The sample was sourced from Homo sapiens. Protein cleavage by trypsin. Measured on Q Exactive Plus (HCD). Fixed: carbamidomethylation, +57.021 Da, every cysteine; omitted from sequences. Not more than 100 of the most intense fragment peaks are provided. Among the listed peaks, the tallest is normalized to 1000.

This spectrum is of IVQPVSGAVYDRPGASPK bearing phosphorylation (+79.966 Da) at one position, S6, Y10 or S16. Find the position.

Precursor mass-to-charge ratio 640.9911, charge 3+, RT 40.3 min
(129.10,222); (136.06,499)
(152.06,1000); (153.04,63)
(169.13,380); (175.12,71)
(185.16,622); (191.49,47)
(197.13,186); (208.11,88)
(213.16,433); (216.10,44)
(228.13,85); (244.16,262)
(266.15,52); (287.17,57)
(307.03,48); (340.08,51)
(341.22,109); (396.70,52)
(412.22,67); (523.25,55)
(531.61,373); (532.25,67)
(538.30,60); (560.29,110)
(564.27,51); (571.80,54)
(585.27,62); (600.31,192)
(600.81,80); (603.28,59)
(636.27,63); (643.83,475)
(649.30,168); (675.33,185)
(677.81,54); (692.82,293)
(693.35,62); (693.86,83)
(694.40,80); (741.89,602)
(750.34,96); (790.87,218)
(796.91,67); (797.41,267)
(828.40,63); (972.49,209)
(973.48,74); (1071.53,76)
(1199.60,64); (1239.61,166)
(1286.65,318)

The modification is on S16: IVQPVSGAVYDRPGAS[Phospho]PK. The ion evidence from y7++ at 396.70 and y6 at 636.27 matches a modified S16 and not a modification on Y10. Ion(s) y10++ at 585.27, y6 at 636.27 and y12++ at 649.30: match for S16, no match for S6.

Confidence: 0.99
Marked peaks:
  244.16 y2
  636.27 y6
  396.70 y7++
  585.27 y10++
  649.30 y12++
  692.82 y13++
  790.87 y15++
  213.16 b2
  341.22 b3
  129.10 y1-H2O
  538.30 y6-H3PO4
  694.40 y7-H3PO4
  972.49 y9-H3PO4
  571.80 y11-H3PO4++
  1199.60 y12-H3PO4
  600.31 y12-H3PO4++
  1286.65 y13-H3PO4
  643.83 y13-H3PO4++
  693.35 y14-H3PO4++
  741.89 y15-H3PO4++
  185.16 a2
  169.13 int PV-CO
  197.13 int PV
  216.10 int SGA
  228.13 int VQ
  412.22 int QPVS
  532.25 int YDRP
  693.86 y14-H3PO4++ iso1